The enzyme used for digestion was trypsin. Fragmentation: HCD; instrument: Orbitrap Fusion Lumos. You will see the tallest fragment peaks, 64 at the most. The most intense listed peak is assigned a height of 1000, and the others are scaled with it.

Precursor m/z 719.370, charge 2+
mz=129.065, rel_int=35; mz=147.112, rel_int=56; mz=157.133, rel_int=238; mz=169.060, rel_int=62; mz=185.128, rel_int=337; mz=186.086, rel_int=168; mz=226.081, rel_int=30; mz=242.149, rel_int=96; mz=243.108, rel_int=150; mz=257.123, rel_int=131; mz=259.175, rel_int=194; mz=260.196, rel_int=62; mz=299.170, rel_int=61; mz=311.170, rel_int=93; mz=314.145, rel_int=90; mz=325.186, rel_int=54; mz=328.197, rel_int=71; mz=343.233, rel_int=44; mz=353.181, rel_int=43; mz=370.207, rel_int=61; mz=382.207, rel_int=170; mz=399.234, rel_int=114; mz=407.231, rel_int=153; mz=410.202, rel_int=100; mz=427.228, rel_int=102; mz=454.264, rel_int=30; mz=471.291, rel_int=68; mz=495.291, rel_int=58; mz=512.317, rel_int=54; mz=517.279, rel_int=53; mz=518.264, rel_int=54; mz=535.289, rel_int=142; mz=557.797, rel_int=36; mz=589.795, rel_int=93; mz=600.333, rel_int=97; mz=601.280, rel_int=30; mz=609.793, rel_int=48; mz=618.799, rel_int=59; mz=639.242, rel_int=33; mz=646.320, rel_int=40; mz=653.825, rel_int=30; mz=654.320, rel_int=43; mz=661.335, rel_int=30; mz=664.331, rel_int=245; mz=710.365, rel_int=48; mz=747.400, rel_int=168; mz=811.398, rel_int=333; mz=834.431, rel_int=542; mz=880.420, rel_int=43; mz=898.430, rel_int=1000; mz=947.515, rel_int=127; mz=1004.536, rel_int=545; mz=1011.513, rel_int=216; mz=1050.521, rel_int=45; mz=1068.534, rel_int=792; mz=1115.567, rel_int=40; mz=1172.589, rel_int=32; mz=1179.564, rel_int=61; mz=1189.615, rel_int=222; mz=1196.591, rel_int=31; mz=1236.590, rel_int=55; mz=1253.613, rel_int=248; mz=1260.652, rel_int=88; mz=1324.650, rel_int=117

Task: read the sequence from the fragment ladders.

The precursor has m/z 719.370 and charge 2+, which gives a neutral mass of 1436.725 Da.

y series, read from the C-terminus, starting from water plus a proton (19.018):
y1 147.112: +128.094 = K
y2 260.196: +113.084 = L/I
y3 407.231: +147.035 = M(+15.99)
y4 535.289: +128.058 = Q
y5 664.331: +129.042 = E
y6 811.398: +147.067 = F
y7 898.430: +87.032 = S
y8 1011.513: +113.083 = L/I
y9 1068.534: +57.021 = G
y10 1196.591: +128.057 = Q
y11 1253.613: +57.022 = G
y12 1324.650: +71.037 = A
MH+ exceeds the last y ion by 113.08, corresponding to L/I

b series, N-terminal residue first, counted from a proton (1.007):
b2 185.128: +184.121 = a gap that fits A + L/I (order open)
b3 242.149: +57.021 = G
b4 370.207: +128.058 = Q
b5 427.228: +57.021 = G

IAGQGLSFEQM[Oxidation]LK, calculated mass 1436.733 Da, is the peptide that was matched. The mass differences alone cannot distinguish L from I.

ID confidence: 99%
Assigned peaks:
129.065 → AG internal
147.112 → y1
157.133 → a2
185.128 → b2
186.086 → GQ internal
242.149 → b3
243.108 → GQG internal
257.123 → AGQ internal
260.196 → y2
299.170 → QGL internal
314.145 → AGQG internal
343.233 → y3-64
353.181 → b4-17
370.207 → b4
399.234 → a5
407.231 → y3
410.202 → b5-17
427.228 → b5
471.291 → y4-64
517.279 → y4-18
518.264 → y4-17
535.289 → y4
589.795 → y10-18^2+
600.333 → y5-64
618.799 → y11-17^2+
646.320 → y5-18
653.825 → y12-18^2+
654.320 → y12-17^2+
664.331 → y5
710.365 → parent-18^2+
747.400 → y6-64
811.398 → y6
834.431 → y7-64
880.420 → y7-18
898.430 → y7
947.515 → y8-64
1004.536 → y9-64
1011.513 → y8
1050.521 → y9-18
1068.534 → y9
1179.564 → y10-17
1189.615 → y11-64
1196.591 → y10
1236.590 → y11-17
1253.613 → y11
1260.652 → y12-64
1324.650 → y12